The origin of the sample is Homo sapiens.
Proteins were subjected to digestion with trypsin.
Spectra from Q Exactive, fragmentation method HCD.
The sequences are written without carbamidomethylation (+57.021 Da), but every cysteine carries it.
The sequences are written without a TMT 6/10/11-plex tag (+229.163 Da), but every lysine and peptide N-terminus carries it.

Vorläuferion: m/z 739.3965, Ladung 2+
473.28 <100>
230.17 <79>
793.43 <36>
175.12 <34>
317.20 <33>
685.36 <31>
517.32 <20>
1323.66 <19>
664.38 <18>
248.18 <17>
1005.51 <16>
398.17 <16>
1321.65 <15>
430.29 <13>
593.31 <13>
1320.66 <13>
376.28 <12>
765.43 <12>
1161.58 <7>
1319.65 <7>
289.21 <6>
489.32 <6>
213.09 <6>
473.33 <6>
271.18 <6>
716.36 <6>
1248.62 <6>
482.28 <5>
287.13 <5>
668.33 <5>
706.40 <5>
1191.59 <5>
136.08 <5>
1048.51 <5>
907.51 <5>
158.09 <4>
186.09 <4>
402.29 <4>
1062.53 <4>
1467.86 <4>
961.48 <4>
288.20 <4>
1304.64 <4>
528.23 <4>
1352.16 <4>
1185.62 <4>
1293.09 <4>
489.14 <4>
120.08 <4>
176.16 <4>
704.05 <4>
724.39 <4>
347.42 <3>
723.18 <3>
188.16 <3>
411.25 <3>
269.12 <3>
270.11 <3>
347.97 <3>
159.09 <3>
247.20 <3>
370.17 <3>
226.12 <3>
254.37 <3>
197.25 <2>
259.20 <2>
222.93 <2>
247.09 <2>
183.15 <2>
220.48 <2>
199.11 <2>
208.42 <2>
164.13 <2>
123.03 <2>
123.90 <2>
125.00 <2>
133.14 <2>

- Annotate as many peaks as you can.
  175.12: y1, 288.20: y2, 473.28: y4, 685.36: y6, 961.48: y8, 1048.51: y9, 1161.58: y10, 317.20: b1, 430.29: b2, 517.32: b3, 664.38: b4, 793.43: b5, 1005.51: b7, 1062.53: b8, 158.09: y1-NH3, 271.18: y2-NH3, 668.33: y6-NH3, 289.21: a1, 402.29: a2, 489.32: a3, 765.43: a5, 186.09: internal GQ, 213.09: internal PD, 270.11: internal PDG, 398.17: internal PDGQ, 120.08: F immonium, 230.17: tag ion

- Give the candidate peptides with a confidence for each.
  SLSFEPDGQIR, 99%

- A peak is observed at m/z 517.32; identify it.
  The peak at m/z 517.32 belongs to b3, i.e. the first 3 residues (SLS), charge 1+.

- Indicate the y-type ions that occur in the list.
  y1, y2, y4, y6, y8, y9 and y10.

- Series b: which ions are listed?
  b1, b2, b3, b4, b5, b7 and b8.